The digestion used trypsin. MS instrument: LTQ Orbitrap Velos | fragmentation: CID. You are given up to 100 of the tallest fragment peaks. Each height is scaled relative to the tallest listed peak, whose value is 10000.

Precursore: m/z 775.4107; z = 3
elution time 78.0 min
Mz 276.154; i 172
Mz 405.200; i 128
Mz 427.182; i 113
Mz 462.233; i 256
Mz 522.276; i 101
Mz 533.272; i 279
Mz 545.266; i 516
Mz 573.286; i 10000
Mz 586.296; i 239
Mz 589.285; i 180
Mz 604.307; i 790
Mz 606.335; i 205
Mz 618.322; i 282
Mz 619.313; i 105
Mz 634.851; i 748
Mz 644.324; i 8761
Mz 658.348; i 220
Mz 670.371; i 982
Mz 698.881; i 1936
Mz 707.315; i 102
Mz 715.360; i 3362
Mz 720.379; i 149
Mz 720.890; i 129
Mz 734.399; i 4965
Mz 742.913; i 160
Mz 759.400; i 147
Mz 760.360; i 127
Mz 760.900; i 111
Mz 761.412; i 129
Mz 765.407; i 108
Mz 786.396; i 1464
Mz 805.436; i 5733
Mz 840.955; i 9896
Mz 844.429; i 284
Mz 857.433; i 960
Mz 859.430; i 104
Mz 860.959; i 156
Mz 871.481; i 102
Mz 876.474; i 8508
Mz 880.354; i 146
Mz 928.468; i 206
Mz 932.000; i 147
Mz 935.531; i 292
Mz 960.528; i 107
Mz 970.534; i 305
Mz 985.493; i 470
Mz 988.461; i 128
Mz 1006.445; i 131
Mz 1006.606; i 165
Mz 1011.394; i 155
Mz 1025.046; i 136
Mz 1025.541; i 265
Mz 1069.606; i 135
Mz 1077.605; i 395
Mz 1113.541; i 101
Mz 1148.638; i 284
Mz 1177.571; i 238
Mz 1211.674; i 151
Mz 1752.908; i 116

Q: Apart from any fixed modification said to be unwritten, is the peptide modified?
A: Nope.

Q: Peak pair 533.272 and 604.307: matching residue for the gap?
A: Peak-to-peak difference 71.035; matches alanine (A), residue mass 71.037.

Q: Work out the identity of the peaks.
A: y2 +EK 276.154, y3 +E 405.200, y5 +PA 573.286, y6 +A 644.324, y7 +A 715.360, y8 +A 786.396, y9 +A 857.433, y10 +A 928.468, y11 +G 985.493, y13 +GA 1113.541, y20(2+) 860.959, y22(2+) +AA 932.000, b5 462.233, b6 +A 533.272, b7 +A 604.307, b11 970.534, b12 +V 1069.606, b14 +AA 1211.674, y15-18(2+) 619.313, b7-18 586.296, int(PAEE) 427.182

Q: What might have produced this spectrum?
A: FGVSAAAPVAVVAAGAGAAAAAPAEEK
Confidence: 0.99

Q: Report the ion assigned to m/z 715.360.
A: The m/z 715.360 peak is y7, meaning the last 7 residues (AAPAEEK), charge 1+.

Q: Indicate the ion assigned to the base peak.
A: The peak at m/z 573.286 comes from y5, that is, the last 5 residues (PAEEK), charge 1+.